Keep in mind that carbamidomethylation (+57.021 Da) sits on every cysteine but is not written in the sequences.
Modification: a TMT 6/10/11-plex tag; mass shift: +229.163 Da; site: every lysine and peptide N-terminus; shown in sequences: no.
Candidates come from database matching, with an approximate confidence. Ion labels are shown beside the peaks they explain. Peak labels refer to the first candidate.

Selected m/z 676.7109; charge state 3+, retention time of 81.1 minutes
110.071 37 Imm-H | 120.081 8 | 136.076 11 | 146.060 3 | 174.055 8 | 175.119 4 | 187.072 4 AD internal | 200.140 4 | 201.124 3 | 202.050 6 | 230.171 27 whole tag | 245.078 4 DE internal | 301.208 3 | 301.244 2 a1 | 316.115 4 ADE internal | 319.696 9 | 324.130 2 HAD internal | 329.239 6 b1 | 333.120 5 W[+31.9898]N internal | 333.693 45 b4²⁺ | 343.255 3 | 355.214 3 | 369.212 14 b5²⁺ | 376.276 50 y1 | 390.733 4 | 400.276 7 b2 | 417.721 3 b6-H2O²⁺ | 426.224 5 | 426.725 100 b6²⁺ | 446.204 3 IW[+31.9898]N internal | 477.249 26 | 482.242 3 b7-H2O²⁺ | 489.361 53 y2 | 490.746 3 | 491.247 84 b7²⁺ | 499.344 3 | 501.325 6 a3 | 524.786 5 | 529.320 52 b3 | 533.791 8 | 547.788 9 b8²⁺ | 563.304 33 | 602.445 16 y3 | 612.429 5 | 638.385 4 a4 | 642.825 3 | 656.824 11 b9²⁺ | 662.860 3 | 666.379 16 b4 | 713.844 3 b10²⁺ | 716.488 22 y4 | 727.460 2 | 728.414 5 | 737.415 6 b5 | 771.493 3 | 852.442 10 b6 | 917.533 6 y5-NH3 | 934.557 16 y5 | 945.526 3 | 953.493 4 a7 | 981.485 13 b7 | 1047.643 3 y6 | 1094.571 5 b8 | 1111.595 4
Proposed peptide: VAEHADEIW[+31.9898]NLLK
ID confidence: 0.90
Alternative assignments: none close
Mods: dioxidation on W9
Molecular formula: C86[13C]8H148N20[15N]2O27
Theoretical neutral mass: 2027.1093 Da
Explained intensity: 78%
Protein's organism: Synechococcus elongatus
Neutral mass: 2027.111 Da
Order not fixed by the main ion series: none

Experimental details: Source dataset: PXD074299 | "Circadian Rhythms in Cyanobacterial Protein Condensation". The sample derives from Synechococcus elongatus PCC 7942 = FACHB-805. Sample details: strain: PCC 7942; time: dawn; extract: soluble supernatant fraction. Digest: trypsin. Spectra from Orbitrap Fusion Lumos, fragmentation method HCD.